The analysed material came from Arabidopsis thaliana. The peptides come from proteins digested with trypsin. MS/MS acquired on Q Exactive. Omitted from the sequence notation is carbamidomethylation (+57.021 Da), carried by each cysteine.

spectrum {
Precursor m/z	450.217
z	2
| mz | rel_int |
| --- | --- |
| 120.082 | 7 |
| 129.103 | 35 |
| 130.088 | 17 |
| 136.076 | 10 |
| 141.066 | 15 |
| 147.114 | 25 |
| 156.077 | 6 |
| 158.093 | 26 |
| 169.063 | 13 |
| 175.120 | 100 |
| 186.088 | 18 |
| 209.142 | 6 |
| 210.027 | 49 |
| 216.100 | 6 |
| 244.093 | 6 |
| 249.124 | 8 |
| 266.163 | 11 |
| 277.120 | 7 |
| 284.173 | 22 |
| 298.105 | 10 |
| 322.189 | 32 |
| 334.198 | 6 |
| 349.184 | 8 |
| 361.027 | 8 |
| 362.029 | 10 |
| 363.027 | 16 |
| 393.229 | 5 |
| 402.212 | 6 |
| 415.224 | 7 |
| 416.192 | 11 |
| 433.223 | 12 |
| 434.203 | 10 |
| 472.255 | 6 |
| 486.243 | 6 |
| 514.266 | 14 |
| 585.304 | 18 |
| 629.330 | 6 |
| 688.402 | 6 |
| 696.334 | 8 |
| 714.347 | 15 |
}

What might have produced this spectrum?
ANEATEHK
How sure: almost certain, 99%

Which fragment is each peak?
129.103 → y1-H2O
130.088 → y1-NH3
147.114 → y1
158.093 → a2
169.063 → b2-NH3
186.088 → b2
249.124 → y4-NH3++
266.163 → y2-H2O
284.173 → y2
298.105 → b3-NH3
514.266 → y4
585.304 → y5
696.334 → y6-H2O
714.347 → y6

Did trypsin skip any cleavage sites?
No missed cleavages.